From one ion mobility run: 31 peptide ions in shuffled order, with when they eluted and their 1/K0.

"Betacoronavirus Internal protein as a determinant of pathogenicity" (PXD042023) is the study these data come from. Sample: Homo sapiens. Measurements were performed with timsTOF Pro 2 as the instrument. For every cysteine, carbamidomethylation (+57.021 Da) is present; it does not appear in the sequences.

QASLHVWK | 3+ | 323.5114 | 17.8 min | 0.708
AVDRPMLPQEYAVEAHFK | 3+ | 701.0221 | 35.0 min | 0.961
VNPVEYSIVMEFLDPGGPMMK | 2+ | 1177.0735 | 57.2 min | 1.286
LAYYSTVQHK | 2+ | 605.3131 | 15.8 min | 0.928
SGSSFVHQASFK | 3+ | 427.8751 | 18.0 min | 0.769
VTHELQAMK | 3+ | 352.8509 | 11.7 min | 0.661
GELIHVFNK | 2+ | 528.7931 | 26.2 min | 0.881
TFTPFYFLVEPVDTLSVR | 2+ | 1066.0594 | 56.7 min | 1.202
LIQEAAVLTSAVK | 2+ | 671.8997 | 38.2 min | 1.044
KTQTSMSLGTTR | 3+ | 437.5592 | 12.5 min | 0.756
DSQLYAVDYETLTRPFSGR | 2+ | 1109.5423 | 45.2 min | 1.308
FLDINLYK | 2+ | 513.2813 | 40.9 min | 0.880
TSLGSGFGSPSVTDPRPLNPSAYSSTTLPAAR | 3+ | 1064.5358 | 40.8 min | 1.112
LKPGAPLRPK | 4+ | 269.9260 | 11.0 min | 0.666
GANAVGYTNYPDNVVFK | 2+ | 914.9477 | 37.6 min | 1.134
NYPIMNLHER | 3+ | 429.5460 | 25.1 min | 0.759
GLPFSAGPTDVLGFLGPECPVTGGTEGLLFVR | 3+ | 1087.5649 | 57.7 min | 1.062
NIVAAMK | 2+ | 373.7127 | 17.2 min | 0.725
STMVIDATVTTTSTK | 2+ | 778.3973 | 30.3 min | 1.100
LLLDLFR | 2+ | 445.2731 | 48.4 min | 0.811
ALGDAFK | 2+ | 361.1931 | 15.7 min | 0.713
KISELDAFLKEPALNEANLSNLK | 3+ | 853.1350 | 44.4 min | 1.003
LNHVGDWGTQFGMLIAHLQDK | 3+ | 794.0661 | 48.0 min | 1.050
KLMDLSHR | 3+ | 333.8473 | 12.2 min | 0.686
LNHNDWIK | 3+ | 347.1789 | 16.4 min | 0.692
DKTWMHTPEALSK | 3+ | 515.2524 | 24.3 min | 0.805
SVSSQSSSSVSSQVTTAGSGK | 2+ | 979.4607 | 18.0 min | 1.132
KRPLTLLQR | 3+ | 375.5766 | 14.9 min | 0.727
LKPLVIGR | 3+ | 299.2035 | 19.1 min | 0.673
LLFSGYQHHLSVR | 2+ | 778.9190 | 28.1 min | 1.081
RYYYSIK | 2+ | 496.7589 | 15.9 min | 0.859